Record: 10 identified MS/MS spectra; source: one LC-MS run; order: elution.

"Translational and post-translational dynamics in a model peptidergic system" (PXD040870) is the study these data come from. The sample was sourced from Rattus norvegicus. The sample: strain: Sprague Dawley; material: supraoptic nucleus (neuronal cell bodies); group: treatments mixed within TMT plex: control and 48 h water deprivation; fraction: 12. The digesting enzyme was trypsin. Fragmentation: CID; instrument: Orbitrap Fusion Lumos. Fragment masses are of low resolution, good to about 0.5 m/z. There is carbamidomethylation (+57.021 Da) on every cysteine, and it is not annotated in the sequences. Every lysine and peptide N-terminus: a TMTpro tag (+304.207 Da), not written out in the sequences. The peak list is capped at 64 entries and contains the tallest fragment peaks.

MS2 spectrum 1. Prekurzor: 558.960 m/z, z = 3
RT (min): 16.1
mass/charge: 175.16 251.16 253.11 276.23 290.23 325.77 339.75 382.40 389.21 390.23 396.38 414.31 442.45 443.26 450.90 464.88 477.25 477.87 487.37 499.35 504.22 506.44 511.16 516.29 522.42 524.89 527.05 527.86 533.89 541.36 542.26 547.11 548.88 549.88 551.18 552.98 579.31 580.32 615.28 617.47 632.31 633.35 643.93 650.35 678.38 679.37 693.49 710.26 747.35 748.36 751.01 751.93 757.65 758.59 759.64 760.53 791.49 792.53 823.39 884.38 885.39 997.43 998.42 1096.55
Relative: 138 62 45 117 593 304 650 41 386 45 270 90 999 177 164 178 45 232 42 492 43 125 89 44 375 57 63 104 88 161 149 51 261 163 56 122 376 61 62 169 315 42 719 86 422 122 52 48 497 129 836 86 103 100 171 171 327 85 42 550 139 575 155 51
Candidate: HHVLHDQDVDR
Assignment confidence: 0.99
Theoretical neutral mass: 1673.8559 Da
Backbone bonds with an ion: 10 of 10
Observed mass: 1673.858 Da
Order taken from the database: none
Ions assigned:
175.16	y1
290.23	y2
339.75	b3^2
389.21	y3
390.23	y3 M+1
396.38	b4^2
414.31	a1
442.45	y7^2 or b1
464.88	b5^2
499.35	y8^2
504.22	y4
522.42	b6^2
548.88	y9^2
552.98	precursor-H2O^3
579.31	b2
580.32	b2 M+1
615.28	y5-NH3
617.47	y10^2
632.31	y5
633.35	y5 M+1
643.93	b8^2
650.35	a3
678.38	b3
679.37	b3 M+1
693.49	b9^2
747.35	y6
748.36	y6 M+1
751.01	b10^2
791.49	b4
792.53	b4 M+1
884.38	y7
885.39	y7 M+1
997.43	y8
998.42	y8 M+1
1096.55	y9

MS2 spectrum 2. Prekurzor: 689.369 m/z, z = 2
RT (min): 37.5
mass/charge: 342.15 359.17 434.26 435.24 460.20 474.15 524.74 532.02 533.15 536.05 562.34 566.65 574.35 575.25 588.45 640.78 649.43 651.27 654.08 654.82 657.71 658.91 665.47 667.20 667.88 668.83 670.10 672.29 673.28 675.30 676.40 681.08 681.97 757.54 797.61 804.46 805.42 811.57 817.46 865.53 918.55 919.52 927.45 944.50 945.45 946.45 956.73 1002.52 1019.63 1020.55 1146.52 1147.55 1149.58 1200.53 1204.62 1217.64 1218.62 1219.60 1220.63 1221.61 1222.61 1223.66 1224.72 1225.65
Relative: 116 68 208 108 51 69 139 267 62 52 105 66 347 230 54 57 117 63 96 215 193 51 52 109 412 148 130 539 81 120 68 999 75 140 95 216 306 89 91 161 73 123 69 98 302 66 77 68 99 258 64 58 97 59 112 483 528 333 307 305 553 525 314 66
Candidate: EQLENTPSR
Assignment confidence: 0.99
Theoretical neutral mass: 1376.7220 Da
Backbone bonds with an ion: 6 of 8
Observed mass: 1376.723 Da
Order taken from the database: P7-R9
Ions assigned:
342.15	y3-NH3
359.17	y3
434.26	b1
460.20	y4
562.34	b2
574.35	y5
675.30	b3
676.40	b3 M+1
804.46	b4
918.55	b5
927.45	y8-NH3
944.50	y8
1002.52	b6-NH3
1019.63	b6

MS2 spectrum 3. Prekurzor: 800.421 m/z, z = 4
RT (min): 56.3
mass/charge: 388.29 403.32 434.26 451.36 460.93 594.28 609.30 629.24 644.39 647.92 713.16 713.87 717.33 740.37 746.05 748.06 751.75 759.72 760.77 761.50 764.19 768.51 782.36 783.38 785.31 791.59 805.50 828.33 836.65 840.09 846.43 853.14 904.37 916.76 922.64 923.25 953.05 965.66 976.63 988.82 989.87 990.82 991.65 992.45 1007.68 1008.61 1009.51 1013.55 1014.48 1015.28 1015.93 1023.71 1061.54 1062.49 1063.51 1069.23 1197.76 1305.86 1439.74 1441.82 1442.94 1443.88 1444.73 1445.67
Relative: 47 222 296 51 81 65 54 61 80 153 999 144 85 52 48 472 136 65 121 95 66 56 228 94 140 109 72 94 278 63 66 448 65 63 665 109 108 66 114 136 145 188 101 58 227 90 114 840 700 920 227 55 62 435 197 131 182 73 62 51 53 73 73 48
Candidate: EPGEETDKPSPEASSEDTKPR
Assignment confidence: 0.99
Theoretical neutral mass: 3197.6510 Da
Backbone bonds with an ion: 11 of 20
Observed mass: 3197.655 Da
Order taken from the database: P2-E4, T6-D7, P9-S10, P11-E12, S14-E16, T18-K19, P20-R21
Ions assigned:
403.32	y4^2
434.26	b1
460.93	y5^2
647.92	y9^2
717.33	b4
748.06	b8^2
751.75	y15^3 or y11-H2O^2
760.77	y11^2
785.31	y16^3
805.50	y4
828.33	b5-H2O or y17^3
840.09	b10^2
846.43	b5
853.14	y13^2
922.64	y20^3
953.05	b12^2
976.63	b19^3
988.82	b13^2
1062.49	b7
1063.51	b7 M+1
1069.23	y14^2
1197.76	b17^2

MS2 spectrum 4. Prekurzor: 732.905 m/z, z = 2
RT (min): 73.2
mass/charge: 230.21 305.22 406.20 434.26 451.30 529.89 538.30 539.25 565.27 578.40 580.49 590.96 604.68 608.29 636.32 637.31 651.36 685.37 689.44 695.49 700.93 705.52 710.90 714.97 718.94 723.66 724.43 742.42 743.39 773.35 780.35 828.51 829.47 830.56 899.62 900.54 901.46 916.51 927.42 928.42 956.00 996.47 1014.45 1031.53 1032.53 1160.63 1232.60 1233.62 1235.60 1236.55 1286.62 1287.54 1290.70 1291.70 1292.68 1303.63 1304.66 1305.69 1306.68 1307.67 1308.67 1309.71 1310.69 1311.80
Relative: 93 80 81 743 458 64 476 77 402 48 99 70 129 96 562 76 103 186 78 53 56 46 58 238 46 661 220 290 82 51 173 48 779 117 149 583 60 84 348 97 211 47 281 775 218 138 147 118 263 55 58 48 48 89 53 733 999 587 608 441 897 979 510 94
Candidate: EMASGFSK
Assignment confidence: 0.99
Theoretical neutral mass: 1463.7939 Da
Backbone bonds with an ion: 7 of 7
Observed mass: 1463.795 Da
Order taken from the database: none
Ions assigned:
406.20	a1
434.26	b1
451.30	y1
538.30	y2
539.25	y2 M+1
565.27	b2
608.29	a3
636.32	b3
637.31	b3 M+1
685.37	y3
723.66	precursor-H2O^2
742.42	y4
743.39	y4 M+1
780.35	b5
829.47	y5
830.56	y5 M+1
900.54	y6
901.46	y6 M+1
927.42	b6
928.42	b6 M+1
996.47	b7-H2O
1014.45	b7
1031.53	y7
1032.53	y7 M+1

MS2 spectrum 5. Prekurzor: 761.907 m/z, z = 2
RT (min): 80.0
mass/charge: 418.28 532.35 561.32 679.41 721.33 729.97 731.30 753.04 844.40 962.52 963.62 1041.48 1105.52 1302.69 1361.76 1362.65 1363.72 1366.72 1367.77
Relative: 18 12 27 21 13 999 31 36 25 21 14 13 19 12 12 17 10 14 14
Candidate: LNM(+15.99)PGELCIR
Assignment confidence: 0.90
Theoretical neutral mass: 1521.7968 Da
Backbone bonds with an ion: 4 of 9
Observed mass: 1521.799 Da
Order taken from the database: P4-E6, L7-R10
Ions assigned:
418.28	b1
532.35	b2
561.32	y4
679.41	b3
753.04	precursor-H2O^2
844.40	y7
962.52	b6
963.62	b6 M+1

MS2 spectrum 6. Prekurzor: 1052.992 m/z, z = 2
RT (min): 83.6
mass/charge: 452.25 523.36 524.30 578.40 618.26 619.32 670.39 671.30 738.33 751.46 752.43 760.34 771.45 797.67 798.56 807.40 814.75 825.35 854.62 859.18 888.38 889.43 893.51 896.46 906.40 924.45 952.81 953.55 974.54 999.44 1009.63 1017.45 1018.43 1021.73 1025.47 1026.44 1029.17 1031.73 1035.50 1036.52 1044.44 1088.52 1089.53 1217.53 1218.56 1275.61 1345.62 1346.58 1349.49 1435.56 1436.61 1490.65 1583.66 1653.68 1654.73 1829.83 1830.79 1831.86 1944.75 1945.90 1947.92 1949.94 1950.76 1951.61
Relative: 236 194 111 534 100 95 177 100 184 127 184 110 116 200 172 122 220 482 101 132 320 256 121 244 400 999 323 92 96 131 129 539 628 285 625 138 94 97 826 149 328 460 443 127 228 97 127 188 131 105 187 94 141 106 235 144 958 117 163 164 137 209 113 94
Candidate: FAFSSEDEGAGSGPADTR
Assignment confidence: 0.90
Theoretical neutral mass: 2103.9670 Da
Backbone bonds with an ion: 7 of 17
Observed mass: 2103.969 Da
Order taken from the database: S4-D7, G9-A10, G11-D16, T17-R18
Ions assigned:
452.25	b1
523.36	b2
670.39	b3
671.30	b3 M+1
760.34	y8
888.38	y10
999.44	y11-H2O
1017.45	y11
1044.44	precursor-H2O^2
1088.52	b7
1217.53	b8
1345.62	b10
1435.56	y15
1653.68	y17
1829.83	b16

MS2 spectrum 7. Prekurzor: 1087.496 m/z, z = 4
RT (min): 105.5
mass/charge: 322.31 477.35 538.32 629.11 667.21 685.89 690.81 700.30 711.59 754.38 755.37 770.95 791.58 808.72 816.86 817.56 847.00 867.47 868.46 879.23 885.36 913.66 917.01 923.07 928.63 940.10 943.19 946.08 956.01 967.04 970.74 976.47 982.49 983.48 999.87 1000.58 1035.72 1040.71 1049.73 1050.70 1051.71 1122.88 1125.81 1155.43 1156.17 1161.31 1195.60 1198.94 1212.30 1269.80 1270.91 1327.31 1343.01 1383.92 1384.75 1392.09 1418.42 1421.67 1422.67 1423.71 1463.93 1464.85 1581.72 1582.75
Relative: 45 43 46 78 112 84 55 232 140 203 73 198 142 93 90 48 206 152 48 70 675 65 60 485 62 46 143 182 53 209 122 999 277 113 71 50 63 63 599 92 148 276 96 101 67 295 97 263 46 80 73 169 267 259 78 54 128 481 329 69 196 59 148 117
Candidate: GDACKDDFDHDNVPDIDDICPENVDISETDFR
Assignment confidence: 0.99
Theoretical neutral mass: 4345.9513 Da
Backbone bonds with an ion: 17 of 31
Observed mass: 4345.955 Da
Order taken from the database: G1-D2, A3-D7, F8-D9, H10-D11, N12-V13, P14-I16, P21-E22, N23-V24, T29-D30, F31-R32
Ions assigned:
322.31	y2
477.35	b2
538.32	y4
667.21	y5
685.89	b7^2
711.59	y12^2
754.38	y6
755.37	y6 M+1
791.58	y13^2
808.72	b16^3
816.86	b9^2
847.00	b17^3
867.47	y7
868.46	y7 M+1
885.36	b18^3 or b10^2
923.07	b19^3
943.19	b11^2
976.47	b20^3
982.49	y8
983.48	y8 M+1
1049.73	b13^2
1051.71	b22^3
1122.88	b24^3
1125.81	y19^2
1195.60	y10
1198.94	b26^3
1212.30	b16^2
1269.80	b17^2
1327.31	b18^2
1343.01	b30^3
1383.92	b19^2
1421.67	y12
1422.67	y12 M+1
1463.93	b20^2
1581.72	y13
1582.75	y13 M+1

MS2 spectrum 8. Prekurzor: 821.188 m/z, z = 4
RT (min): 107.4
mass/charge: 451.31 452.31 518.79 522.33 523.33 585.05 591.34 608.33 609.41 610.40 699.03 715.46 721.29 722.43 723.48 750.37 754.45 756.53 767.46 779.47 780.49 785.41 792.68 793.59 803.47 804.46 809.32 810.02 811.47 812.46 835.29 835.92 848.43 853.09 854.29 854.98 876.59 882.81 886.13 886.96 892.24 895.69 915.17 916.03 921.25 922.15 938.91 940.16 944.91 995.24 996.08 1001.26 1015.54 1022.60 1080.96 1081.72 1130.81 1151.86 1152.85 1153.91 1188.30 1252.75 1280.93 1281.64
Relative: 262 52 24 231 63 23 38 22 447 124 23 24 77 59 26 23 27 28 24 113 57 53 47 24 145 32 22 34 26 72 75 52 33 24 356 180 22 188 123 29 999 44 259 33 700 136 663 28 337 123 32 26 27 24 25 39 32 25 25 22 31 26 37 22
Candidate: HLVGGERDPMNLFAFGDVDGAGISAK
Assignment confidence: 0.99
Theoretical neutral mass: 3280.7160 Da
Backbone bonds with an ion: 9 of 25
Observed mass: 3280.723 Da
Order taken from the database: H1-L12, A14-F15, G16-V18, D19-A21
Ions assigned:
451.31	y1
452.31	y1 M+1
522.33	y2
523.33	y2 M+1
591.34	y3-H2O
609.41	y3
610.40	y3 M+1
779.47	y5
780.49	y5 M+1
803.47	b12-H2O^2
812.46	b12^2
854.29	b22^3
886.13	b13^2
892.24	b23^3
921.25	b14^2 or b24^3
944.91	b25^3
995.24	b15^2
1022.60	y8

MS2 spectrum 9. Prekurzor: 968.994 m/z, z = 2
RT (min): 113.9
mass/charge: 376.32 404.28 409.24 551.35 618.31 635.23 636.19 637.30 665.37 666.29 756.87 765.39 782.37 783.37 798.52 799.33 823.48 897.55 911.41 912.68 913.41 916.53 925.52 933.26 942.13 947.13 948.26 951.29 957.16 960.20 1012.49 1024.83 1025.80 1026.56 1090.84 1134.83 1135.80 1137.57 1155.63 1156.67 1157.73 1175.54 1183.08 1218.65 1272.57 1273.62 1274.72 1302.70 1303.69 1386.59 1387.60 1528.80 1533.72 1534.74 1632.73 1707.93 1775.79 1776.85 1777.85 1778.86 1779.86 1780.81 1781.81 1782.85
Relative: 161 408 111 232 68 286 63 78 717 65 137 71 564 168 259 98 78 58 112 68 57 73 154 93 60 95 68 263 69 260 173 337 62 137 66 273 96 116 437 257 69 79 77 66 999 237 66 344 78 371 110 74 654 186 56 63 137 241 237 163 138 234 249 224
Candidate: VFNPYTEFPEFSR
Assignment confidence: 0.99
Theoretical neutral mass: 1935.9692 Da
Backbone bonds with an ion: 9 of 12
Observed mass: 1935.973 Da
Order taken from the database: P9-E10, F11-R13
Ions assigned:
376.32	a1
404.28	b1
409.24	y3
551.35	b2
618.31	y5-NH3
635.23	y5
636.19	y5 M+1
665.37	b3
666.29	b3 M+1
765.39	y6-NH3
782.37	y6
783.37	y6 M+1
897.55	a5
911.41	y7
925.52	b5
960.20	precursor-H2O^2
1012.49	y8
1026.56	b6
1137.57	b7-H2O
1155.63	b7
1156.67	b7 M+1
1175.54	y9
1272.57	y10
1273.62	y10 M+1
1302.70	b8
1303.69	b8 M+1
1386.59	y11
1387.60	y11 M+1
1528.80	b10
1533.72	y12
1534.74	y12 M+1

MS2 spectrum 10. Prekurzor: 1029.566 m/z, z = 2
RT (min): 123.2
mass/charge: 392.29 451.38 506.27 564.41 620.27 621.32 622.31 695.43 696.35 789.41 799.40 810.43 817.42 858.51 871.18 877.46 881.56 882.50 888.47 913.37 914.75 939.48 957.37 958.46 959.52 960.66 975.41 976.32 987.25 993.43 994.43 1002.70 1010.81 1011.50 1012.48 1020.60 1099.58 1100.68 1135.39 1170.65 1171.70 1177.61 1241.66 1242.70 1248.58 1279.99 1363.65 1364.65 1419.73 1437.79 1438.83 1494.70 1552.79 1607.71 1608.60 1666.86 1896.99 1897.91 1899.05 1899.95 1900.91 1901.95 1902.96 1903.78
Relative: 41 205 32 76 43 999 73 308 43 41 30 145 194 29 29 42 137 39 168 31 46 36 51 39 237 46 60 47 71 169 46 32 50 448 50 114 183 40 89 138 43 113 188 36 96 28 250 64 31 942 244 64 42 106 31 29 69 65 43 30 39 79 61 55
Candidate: SNDPVAAAFADMLK
Assignment confidence: 0.99
Theoretical neutral mass: 2057.1113 Da
Backbone bonds with an ion: 11 of 13
Observed mass: 2057.117 Da
Order taken from the database: P4-V5, A8-F9
Ions assigned:
392.29	b1
451.38	y1
506.27	b2
564.41	y2
621.32	b3
622.31	b3 M+1
695.43	y3
696.35	y3 M+1
789.41	a5
799.40	b5-H2O
810.43	y4
817.42	b5
881.56	y5
882.50	y5 M+1
888.47	b6
959.52	b7
960.66	b7 M+1
1011.50	y6-NH3
1020.60	precursor-H2O^2
1099.58	y7
1100.68	y7 M+1
1170.65	y8
1171.70	y8 M+1
1177.61	b9
1241.66	y9
1242.70	y9 M+1
1248.58	b10
1363.65	b11
1364.65	b11 M+1
1419.73	y11-H2O
1437.79	y11
1438.83	y11 M+1
1494.70	b12
1552.79	y12
1607.71	b13
1608.60	b13 M+1
1666.86	y13